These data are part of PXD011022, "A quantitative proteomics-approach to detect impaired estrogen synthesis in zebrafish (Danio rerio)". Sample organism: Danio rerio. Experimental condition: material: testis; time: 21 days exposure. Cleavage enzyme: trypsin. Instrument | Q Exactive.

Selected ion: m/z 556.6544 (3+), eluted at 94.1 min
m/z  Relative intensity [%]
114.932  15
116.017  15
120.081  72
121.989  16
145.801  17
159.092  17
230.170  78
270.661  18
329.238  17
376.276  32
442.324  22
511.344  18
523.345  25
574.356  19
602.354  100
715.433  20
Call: [+229.1629]-VLC[+57.0215]IEPGFFK[+229.1629]
Estimated probability: 0.99
PTMs: a TMT 6/10/11-plex tag on the N-terminus, carbamidomethylation on C3 and a TMT 6/10/11-plex tag on K10; Molecular formula: C74[13C]8H128N14[15N]2O18S; Theoretical neutral mass: 1666.9522 Da; Mass error: -6.5 ppm; Matched intensity: 77%; Backbone bonds with an ion: 6 of 9; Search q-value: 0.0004; Source protein: Dehydrogenase/reductase SDR family member 9 (dhrs9, Q6PBR3); Taxon: Danio rerio
Peak assignments:
120.08	Imm-F
230.17	cleaved tag
329.24	b(1)
376.28	y(1)
442.32	b(2)
523.35	y(2)
574.36	a(3)
602.35	b(3)
715.43	b(4)